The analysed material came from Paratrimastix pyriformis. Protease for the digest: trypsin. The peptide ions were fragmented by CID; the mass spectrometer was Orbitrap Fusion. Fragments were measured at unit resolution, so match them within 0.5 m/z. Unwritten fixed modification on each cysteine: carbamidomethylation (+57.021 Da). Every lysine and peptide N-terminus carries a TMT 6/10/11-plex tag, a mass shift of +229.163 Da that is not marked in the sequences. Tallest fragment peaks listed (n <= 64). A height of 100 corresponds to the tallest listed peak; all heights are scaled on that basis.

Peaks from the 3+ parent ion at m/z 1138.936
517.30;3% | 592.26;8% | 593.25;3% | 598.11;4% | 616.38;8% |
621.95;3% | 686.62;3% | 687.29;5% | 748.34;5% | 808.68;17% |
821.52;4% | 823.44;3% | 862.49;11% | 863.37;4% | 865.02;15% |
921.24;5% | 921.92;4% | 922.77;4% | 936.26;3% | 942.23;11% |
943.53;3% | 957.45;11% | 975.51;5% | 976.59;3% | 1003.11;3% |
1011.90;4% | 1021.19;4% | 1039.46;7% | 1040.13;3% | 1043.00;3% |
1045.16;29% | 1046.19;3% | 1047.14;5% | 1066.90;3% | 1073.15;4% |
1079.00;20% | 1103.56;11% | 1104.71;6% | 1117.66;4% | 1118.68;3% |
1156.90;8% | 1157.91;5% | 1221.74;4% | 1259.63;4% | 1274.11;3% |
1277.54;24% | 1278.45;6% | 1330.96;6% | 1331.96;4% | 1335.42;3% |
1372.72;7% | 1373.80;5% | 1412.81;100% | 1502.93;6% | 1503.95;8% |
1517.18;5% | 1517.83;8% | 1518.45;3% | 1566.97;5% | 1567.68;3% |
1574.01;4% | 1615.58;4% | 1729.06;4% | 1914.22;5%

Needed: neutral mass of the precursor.
3413.786 Da; that is (m/z − 1.00728) times 3.

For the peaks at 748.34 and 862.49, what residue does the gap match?
A difference of 114.15 is observed; it matches asparagine (N), residue mass 114.04.

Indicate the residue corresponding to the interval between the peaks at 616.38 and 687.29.
Observed 70.91, residue mass 71.04, matched to alanine (A).

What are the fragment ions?
y5 592.26
y6 +R 748.34
y7 +N 862.49
y8 +I 975.51
y9 +Q 1103.56
y12 +GGI 1330.96
y14 +GD 1502.93
y15 +A 1574.01
y20^2 1079.00
b3 +DAT 517.30
b4 +V 616.38
b5 +A 687.29
b9 1117.66
b11 +AA 1259.63
b12 +L 1372.72
b14^2 +NE 808.68
b15 +I 1729.06
b15^2 865.02
b19^2 1043.00
b22^2 +GGI 1156.90
b24^2 +QI 1277.54
b29^2 1566.97
b17^2 or y8-H2O 957.45
y5 13C 593.25
y7 13C 863.37
y9 13C 1104.71
b9 13C 1118.68
y12 13C 1331.96
b12 13C 1373.80

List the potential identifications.
DATVAGNCVAALNEILAGDGGIQINRPLVTY
Chance of being right: 0.99

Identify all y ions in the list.
y5, y6, y7, y8, y9, y12, y14, y15 and y20.

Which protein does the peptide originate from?
Adaptor protein complex 4 (AP-4) (PAPYR_6180, A0ABQ8UIF9), residues 183 to 213.